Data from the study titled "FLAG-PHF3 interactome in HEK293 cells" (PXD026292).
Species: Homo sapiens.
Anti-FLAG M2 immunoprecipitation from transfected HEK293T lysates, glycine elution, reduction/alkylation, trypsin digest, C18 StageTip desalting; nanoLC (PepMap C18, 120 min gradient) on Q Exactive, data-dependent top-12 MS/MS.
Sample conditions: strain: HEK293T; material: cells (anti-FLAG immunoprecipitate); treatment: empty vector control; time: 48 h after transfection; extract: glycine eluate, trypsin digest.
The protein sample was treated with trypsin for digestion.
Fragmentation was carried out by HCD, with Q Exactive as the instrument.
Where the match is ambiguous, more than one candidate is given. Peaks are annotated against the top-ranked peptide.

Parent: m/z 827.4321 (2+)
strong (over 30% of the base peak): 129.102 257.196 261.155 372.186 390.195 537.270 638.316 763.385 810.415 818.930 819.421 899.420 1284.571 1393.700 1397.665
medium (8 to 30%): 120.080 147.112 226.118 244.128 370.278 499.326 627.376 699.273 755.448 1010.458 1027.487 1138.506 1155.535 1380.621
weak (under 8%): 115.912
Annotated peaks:
  120.080 imm F
  129.102 y1-H2O
  147.112 y1
  244.128 y2-NH3
  257.196 b2
  261.155 y2
  370.278 b3
  372.186 y3-H2O
  390.195 y3
  499.326 b4
  537.270 y4
  627.376 b5
  638.316 y5
  755.448 b6
  763.385 y13^2
  818.930 precursor-NH3^2
  899.420 y8
  1010.458 y9-NH3
  1027.487 y9
  1138.506 y10-NH3
  1155.535 y10
  1284.571 y11
  1380.621 y12-NH3
  1393.700 b12
  1397.665 y12
First choice: KKIEQQGGFTFENK (prob. 99%)
Chemical formula: C74H116N20O23
Precursor mass error: -1.6 ppm
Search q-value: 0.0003
Source protein: Importin-8 (IPO8, O15397)
Species: Homo sapiens
Precursor neutral mass: 1652.850 Da